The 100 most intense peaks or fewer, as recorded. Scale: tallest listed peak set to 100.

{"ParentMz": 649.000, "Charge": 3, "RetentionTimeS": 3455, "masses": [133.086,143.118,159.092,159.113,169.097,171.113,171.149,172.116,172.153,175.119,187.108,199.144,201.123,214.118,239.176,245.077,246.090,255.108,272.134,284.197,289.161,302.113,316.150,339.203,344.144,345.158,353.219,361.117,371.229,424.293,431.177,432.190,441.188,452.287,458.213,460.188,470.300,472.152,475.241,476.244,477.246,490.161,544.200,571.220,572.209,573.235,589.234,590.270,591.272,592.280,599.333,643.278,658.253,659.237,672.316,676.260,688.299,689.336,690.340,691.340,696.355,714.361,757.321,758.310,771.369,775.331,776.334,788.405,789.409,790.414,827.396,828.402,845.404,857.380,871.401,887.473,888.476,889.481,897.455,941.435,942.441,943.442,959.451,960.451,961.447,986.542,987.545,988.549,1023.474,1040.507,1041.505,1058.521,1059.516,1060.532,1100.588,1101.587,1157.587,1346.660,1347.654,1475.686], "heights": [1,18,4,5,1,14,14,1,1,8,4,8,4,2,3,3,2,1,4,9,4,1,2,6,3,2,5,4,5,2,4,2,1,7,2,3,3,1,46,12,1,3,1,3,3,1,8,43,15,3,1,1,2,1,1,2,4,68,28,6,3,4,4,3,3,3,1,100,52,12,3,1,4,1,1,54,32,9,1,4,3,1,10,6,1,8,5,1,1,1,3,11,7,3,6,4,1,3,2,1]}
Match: GLLSVEDMNVVVVDWNR
How sure: firm, 99%
Alternative assignments: none
Mods: none | Formula: C85H137N23O27S | Bond coverage: 15 of 16 | Organism: Homo sapiens | Measured neutral mass: 1943.978 Da
Fragment ions:
143.12 a2+
159.09 immonium W
159.11 internal SV-CO
169.10 internal SV-H2O
171.11 b2+
171.15 internal VV-CO
172.12 b2+ isotope
172.15 internal VV-CO isotope
175.12 y1+
187.11 internal SV
199.14 internal VV
201.12 internal LS
214.12 internal NV
245.08 internal ED
246.09 internal MN
272.13 y2-NH3+
284.20 b3+
289.16 y2+
302.11 internal DW
316.15 internal SVE
344.14 internal VED
345.16 internal MNV
353.22 b4-H2O+
361.12 internal DMN
371.23 b4+
431.18 internal SVED
452.29 b5-H2O+
458.21 y3-NH3+
460.19 internal DMNV
470.30 b5+
475.24 y3+
476.24 y3+ isotope
477.25 y3+ 2nd isotope
490.16 internal EDMN
590.27 y4+
591.27 y4+ isotope
592.28 y4+ 2nd isotope
672.32 y5-NH3+
689.34 y5+
690.34 y5+ isotope
691.34 y5+ 2nd isotope
696.36 b7-H2O+
714.36 b7+
788.41 y6+
789.41 y6+ isotope
790.41 y6+ 2nd isotope
827.40 b8-H2O+
828.40 b8-H2O+ isotope
845.40 b8+
887.47 y7+
888.48 y7+ isotope
889.48 y7+ 2nd isotope
941.44 b9-H2O+
942.44 b9-H2O+ isotope
943.44 b9-H2O+ 2nd isotope
959.45 b9+
960.45 b9+ isotope
961.45 b9+ 2nd isotope
986.54 y8+
987.55 y8+ isotope
988.55 y8+ 2nd isotope
1040.51 b10-H2O+
1058.52 b10+
1059.52 b10+ isotope
1100.59 y9+
1101.59 y9+ isotope
1157.59 b11+
1346.66 y11+
1347.65 y11+ isotope
1475.69 y12+

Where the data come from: Material from Homo sapiens was analysed. For digestion, trypsin was used. Ions fragmented via HCD.